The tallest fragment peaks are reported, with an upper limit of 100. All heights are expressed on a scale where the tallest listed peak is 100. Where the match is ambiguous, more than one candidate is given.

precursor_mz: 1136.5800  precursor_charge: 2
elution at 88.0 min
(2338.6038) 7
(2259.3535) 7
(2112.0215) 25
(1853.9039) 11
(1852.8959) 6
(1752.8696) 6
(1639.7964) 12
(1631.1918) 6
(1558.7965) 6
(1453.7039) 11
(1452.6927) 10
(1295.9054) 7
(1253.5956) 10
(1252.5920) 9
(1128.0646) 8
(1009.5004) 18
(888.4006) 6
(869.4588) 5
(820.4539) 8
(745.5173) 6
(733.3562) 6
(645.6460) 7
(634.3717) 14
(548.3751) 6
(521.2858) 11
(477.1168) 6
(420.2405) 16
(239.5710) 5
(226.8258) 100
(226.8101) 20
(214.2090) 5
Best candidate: [TMTpro]-DTLWSLGADLYQSANTGR, 90%
PTMs: a TMTpro tag on the N-terminus | Chemical formula: C93[13C]7H155N25[15N]2O33 | Calculated monoisotopic mass: 2271.1456 Da | Error: -0.1 ppm | Explained intensity: 36% | Bonds covered: 7 of 17 | Protein match: Outer membrane protein assembly factor BamA (Bd1493, Q6MMX9) | Residues: 506-523 | Protein's organism: Bdellovibrio bacteriovorus | Observed mass: 2271.145 Da
Identified fragments: y9 at 1009.5004 | b1 at 420.2405 | b3 at 634.3717 | y14 M+1 at 1453.7039 | b2 at 521.2858 | y17 M+1 at 1853.9039 | y14 at 1452.6927 | y12 M+1 at 1253.5956 | y12 at 1252.5920 | p-NH3^2 at 1128.0646 | b4 at 820.4539 | y17 at 1852.8959 | y7 at 733.3562

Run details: The sample was taken from Bdellovibrio bacteriovorus HD100. Experimental condition: strain: HD100 and K-12 MG1655; material: cell pellet; genotype: wild type; medium: Ca/HEPES buffer. Digestion: trypsin. Instrument | Orbitrap Fusion Lumos.